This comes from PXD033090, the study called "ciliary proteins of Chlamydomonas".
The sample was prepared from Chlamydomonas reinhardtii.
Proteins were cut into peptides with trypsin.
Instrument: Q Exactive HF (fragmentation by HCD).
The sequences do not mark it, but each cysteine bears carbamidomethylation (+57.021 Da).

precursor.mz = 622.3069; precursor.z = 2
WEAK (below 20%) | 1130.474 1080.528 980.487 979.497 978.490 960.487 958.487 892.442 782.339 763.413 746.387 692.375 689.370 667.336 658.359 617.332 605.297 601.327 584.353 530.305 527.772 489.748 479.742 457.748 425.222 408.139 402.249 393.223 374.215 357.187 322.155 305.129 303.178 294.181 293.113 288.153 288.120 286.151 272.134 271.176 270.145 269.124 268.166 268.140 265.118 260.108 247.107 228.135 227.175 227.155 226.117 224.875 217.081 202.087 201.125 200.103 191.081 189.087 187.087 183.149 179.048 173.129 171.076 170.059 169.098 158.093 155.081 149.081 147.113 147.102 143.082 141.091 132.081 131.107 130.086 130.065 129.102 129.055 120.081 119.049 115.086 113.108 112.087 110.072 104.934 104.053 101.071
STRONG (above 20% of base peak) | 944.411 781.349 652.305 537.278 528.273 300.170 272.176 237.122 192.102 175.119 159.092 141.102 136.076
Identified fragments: y1 +K 147.113 | y2 +F 294.181 | y3 +M 425.222 | y6 +GPI 692.375 | y7 +A 763.413 | y8 +E 892.442 | y9 +S 979.497 | y10 +T 1080.528 | b2 +YT 265.118 | y1-H2O 129.102 | y1-NH3 130.086 | y7-NH3 746.387 | b2-H2O 247.107 | a2 237.122 | imm M 104.053 | imm F 120.081 | imm Y 136.076
Interpretation: YTSEAGPIMFK
Probability correct: 0.95
Modifications: none; Intensity explained: 20%; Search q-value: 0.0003